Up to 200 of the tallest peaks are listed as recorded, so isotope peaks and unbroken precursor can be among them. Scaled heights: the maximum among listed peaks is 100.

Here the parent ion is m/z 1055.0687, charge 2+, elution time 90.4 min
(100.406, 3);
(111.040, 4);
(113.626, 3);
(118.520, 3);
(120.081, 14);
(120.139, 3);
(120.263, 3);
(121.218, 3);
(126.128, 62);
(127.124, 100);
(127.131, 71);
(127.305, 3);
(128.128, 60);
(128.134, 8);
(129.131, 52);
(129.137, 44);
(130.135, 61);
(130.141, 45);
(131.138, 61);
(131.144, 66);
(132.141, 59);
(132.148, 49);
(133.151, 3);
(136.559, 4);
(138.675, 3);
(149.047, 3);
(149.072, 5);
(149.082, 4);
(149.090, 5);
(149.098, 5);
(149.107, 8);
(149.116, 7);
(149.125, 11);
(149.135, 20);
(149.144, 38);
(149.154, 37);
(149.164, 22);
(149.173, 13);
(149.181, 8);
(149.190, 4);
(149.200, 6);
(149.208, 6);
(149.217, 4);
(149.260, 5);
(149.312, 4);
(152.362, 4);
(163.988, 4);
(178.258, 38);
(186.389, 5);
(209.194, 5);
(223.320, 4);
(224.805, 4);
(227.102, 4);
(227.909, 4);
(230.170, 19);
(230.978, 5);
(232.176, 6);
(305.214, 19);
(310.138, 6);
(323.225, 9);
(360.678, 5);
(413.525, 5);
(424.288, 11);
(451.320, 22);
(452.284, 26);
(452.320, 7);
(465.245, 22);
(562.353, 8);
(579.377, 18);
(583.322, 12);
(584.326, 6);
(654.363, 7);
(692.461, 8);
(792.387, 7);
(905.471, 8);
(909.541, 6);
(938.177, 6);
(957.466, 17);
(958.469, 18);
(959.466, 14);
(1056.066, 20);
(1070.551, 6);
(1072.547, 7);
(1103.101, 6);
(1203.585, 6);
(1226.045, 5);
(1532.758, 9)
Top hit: (tmtpro)-FMATSDLMSELQK(tmtpro) (0.99)
Molecular formula: C80[13C]14H155N17[15N]4O28S2 | Theoretical neutral mass: 2108.1143 Da | Explained intensity: 67% | Bond coverage: 8 of 12 | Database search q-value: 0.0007 | Taxon: Mus musculus | Residues whose order the peaks leave open: T4-D6, M8-E10
Fragment ions:
120.081	immonium F
126.128	reporter
127.124	reporter
127.131	reporter
128.128	reporter
128.134	reporter
129.131	reporter
129.137	reporter
130.135	reporter
130.141	reporter
131.138	reporter
131.144	reporter
132.141	reporter
132.148	reporter
133.151	reporter
305.214	whole tag
424.288	a1
451.320	y1
452.284	b1
452.320	y1 iso1
562.353	y2-NH3
579.377	y2
583.322	b2
584.326	b2 iso1
654.363	b3
692.461	y3
957.466	b6
958.469	b6 iso1
959.466	b6 iso2
1070.551	b7

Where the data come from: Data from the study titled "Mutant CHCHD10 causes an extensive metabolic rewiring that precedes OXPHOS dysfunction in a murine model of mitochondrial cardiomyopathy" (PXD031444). Source organism: Mus musculus. Recorded for this sample: material: heart. Digest: trypsin. Run on Orbitrap Fusion Lumos, fragmented with HCD.